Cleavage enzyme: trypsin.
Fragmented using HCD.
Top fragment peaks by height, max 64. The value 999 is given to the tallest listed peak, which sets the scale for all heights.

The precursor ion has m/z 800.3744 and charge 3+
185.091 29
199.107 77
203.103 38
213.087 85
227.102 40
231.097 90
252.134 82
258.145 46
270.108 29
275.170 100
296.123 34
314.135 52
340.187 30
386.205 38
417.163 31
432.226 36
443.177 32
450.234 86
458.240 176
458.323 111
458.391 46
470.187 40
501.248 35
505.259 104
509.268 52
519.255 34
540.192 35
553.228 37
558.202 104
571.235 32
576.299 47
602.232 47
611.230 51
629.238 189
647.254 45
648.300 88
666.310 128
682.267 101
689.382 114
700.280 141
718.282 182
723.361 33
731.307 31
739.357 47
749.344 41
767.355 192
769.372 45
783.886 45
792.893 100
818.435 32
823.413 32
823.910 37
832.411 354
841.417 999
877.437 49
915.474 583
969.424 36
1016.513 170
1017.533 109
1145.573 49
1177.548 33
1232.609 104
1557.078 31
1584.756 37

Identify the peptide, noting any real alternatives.
ETTEDAAPPGPTSETPELATEQK (almost certain)

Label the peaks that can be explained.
{"199.107": "int(PT)", "203.103": "a2", "213.087": "b2-H2O", "227.102": "int(PE)", "231.097": "b2", "252.134": "int(PPG)", "258.145": "y2-NH3", "275.170": "y2", "314.135": "b3-H2O", "340.187": "int(PEL)", "386.205": "y3-H2O", "417.163": "int(TEDA)", "443.177": "b4-H2O", "450.234": "int(PPGPT)", "458.240": "y8 2+", "505.259": "y4", "558.202": "b5-H2O", "576.299": "y5", "629.238": "b6-H2O", "647.254": "b6", "689.382": "y6", "700.280": "b7-H2O", "718.282": "b7", "783.886": "y15-H2O 2+", "792.893": "y15 2+", "818.435": "y7", "832.411": "y16-H2O 2+", "841.417": "y16 2+", "915.474": "y8", "969.424": "b10", "1016.513": "y9", "1145.573": "y10", "1232.609": "y11", "1584.756": "y15"}

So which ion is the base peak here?
The ion at m/z 841.417 is y16 2+, corresponding to the last 16 residues (PPGPTSETPELATEQK), charge 2+.